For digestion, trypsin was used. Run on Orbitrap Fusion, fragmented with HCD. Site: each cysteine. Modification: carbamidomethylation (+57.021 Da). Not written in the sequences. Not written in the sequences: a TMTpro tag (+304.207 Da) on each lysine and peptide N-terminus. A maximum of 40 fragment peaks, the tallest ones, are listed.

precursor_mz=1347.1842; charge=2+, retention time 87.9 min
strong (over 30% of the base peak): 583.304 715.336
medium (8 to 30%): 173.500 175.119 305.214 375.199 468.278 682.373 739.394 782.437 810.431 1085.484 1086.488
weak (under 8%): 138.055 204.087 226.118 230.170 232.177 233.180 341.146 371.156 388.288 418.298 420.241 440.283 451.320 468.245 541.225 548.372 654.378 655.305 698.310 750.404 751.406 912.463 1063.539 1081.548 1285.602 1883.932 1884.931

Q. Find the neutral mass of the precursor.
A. Computed: 2692.354 Da. Method: (m/z − 1.00728) × 2.

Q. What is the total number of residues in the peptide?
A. Length: 23 residues.

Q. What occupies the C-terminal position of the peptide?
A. Residue: arginine (R).

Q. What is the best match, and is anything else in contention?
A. YDVGAPSSITISLPGTDPQDAER (confidence 0.99)

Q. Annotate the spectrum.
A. 715.34 (y6) | 583.30 (b2) | 375.20 (y3) | 810.43 (b5) | 739.39 (b4) | 175.12 (y1) | 468.28 (b1) | 682.37 (b3) | 305.21 (whole tag) | 782.44 (a5) | 1086.49 (y10 isotope) | 1085.48 (y10) | 440.28 (a1) | 1884.93 (y18 isotope) | 341.15 (int. DPQ) | 1285.60 (y12) | 654.38 (a3) | 698.31 (y6-NH3) | 371.16 (int. PGTD) | 541.23 (int. PQDAE) | 1081.55 (b8) | 226.12 (int. PQ) | 1883.93 (y18) | 1063.54 (b8-H2O)

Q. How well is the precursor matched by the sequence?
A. That is an error of +0.8 ppm, since the calculated m/z is 1347.1831.

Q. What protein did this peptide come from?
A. Transmembrane protein 115 (Predicted) (Tmem115, A6I2X2), residues 260 to 282.

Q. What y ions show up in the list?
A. y1, y3, y6, y10, y12 and y18.

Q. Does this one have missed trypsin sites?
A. There are none.